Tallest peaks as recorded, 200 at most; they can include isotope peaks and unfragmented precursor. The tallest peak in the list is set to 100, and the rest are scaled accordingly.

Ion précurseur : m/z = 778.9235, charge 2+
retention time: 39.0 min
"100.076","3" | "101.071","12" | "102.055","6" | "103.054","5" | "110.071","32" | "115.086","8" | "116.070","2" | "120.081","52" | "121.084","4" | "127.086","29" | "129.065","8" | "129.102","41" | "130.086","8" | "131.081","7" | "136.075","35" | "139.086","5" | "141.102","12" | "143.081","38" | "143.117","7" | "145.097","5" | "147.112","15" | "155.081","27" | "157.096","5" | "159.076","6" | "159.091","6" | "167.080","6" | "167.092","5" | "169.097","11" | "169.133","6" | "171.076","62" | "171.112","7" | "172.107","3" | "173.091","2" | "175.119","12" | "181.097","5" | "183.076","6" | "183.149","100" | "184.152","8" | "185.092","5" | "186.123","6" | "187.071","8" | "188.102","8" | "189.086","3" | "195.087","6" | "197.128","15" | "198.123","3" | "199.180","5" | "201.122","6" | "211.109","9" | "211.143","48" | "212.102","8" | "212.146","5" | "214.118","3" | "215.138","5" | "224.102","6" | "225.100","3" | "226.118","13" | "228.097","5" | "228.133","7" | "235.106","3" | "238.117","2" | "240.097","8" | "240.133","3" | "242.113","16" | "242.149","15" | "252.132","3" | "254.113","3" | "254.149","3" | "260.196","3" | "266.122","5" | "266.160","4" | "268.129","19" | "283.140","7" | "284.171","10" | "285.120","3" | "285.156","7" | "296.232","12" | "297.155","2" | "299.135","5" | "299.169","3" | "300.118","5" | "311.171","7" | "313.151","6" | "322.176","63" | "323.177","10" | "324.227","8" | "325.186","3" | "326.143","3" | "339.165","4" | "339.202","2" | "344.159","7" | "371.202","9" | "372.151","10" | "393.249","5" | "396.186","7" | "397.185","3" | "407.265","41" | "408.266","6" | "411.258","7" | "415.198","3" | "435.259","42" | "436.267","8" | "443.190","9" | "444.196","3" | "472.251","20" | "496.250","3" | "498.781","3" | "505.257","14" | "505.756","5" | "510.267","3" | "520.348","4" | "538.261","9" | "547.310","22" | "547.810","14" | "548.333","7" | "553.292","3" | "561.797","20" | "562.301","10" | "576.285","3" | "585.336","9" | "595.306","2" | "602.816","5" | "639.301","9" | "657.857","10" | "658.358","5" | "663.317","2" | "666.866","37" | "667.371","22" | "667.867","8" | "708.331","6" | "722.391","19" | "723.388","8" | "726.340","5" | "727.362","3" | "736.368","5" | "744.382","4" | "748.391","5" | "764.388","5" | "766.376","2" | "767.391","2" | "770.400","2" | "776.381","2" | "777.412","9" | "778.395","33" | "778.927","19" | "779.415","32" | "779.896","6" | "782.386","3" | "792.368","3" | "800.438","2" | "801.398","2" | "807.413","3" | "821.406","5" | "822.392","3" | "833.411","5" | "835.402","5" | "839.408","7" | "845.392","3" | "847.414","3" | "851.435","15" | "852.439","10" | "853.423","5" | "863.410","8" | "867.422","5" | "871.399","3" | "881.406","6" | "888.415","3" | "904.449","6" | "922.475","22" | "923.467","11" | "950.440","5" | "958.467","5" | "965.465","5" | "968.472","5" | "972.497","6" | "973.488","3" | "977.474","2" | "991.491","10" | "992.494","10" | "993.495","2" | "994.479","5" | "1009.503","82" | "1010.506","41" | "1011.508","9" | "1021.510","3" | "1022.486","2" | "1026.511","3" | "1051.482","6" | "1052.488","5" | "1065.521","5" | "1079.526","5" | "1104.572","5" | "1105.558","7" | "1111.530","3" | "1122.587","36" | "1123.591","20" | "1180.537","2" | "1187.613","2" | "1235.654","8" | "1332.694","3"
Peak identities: y1 +K 147.112 | y2 +H 284.171 | y3 +S 371.202 | y4 +T 472.251 | y5 +L 585.336 | y6 +H 722.391 | y7 +E 851.435 | y8 +A 922.475 | y9 +S 1009.503 | y9++ 505.257 | y10 +I 1122.587 | y10++ 561.797 | y12++ +PI 666.866 | b3 +(pyro)-QIP 322.176 | b4 +I 435.259 | y1-H2O 129.102 | y1-NH3 130.086 | y2-H2O 266.160 | y9-H2O 991.491 | y9-H2O++ 496.250 | y10-H2O 1104.572 | y10-NH3 1105.558 | y12-H2O++ 657.857 | a2 197.128 | a4 407.265 | precursor++ 778.927 | internal-IPI 324.227 | internal-TSH 326.143 | internal-PIIS 411.258 | Q immonium 101.071 | E immonium 102.055 | H immonium 110.071 | b3 13C 323.177 | a4 13C 408.266 | y9++ 13C 505.756 | y10++ 13C 562.301 | y12-H2O++ 13C 658.358 | y12++ 13C 667.371 | y12++ 13C2 667.867 | y7 13C 852.439 | y9-H2O 13C 992.494 | y9-H2O 13C2 993.495 | y9 13C 1010.506 | y9 13C2 1011.508 | y10 13C 1123.591
Best candidate: (pyro)-QIPIISAEHLTSHK [very strong, 99%]
Elemental formula: C70H113N19O21
Matched intensity: 39%
Backbone bonds with an ion: 12 of 13
Protein: Muscleblind-like protein 1 (MBNL1, Q9NR56)
Location: 370-383
Protein's organism: Homo sapiens
Residues whose order the peaks leave open: Q1-I2

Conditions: Species sampled: Homo sapiens. Recorded for this sample: run type: fraction series; strain: MHCC97H; material: cells; health: hepatocellular carcinoma; method: Q Exactive, data-dependent LC-MS/MS. Fragmentation was done with HCD.